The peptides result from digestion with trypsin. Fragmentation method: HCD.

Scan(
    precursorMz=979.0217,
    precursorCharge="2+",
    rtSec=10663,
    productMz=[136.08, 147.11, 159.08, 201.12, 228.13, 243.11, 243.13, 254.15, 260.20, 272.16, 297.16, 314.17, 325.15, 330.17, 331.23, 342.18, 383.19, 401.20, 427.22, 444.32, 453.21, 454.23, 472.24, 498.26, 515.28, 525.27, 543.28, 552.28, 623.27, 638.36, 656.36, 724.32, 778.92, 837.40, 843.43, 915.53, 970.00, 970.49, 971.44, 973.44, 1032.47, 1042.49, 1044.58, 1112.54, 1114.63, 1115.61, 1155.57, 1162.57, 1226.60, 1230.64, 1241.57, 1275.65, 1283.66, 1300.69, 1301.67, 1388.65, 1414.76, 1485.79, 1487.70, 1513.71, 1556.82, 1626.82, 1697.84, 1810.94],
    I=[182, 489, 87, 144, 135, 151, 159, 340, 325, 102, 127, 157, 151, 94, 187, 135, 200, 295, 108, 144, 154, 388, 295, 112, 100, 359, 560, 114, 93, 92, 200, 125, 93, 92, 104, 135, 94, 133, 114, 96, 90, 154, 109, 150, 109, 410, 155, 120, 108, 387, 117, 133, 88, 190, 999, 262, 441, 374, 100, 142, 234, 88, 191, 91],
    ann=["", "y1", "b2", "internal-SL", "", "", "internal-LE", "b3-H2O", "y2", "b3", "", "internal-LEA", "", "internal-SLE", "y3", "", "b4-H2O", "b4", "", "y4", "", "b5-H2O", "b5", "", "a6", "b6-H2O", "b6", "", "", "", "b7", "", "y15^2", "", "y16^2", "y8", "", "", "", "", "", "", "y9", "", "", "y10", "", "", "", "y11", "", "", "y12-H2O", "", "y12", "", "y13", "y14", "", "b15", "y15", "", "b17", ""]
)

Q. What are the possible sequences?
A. ASLEAAIADAEQ[Deamidated]RGELAIK
Estimated confidence: very high, 99%

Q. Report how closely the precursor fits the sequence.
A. Compared with the calculated m/z (979.0155), the error amounts to +6.4 ppm.

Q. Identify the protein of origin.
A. Keratin, type II cytoskeletal 8 (KRT8, P05787), residues 329 to 347.

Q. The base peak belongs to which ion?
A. The identity of the m/z 1301.67 peak is y12: the last 12 residues (ADAEQRGELAIK), charge 1+.

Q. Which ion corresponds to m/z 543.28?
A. You are looking at b6 at m/z 543.28, which corresponds to the first 6 residues (ASLEAA), charge 1+.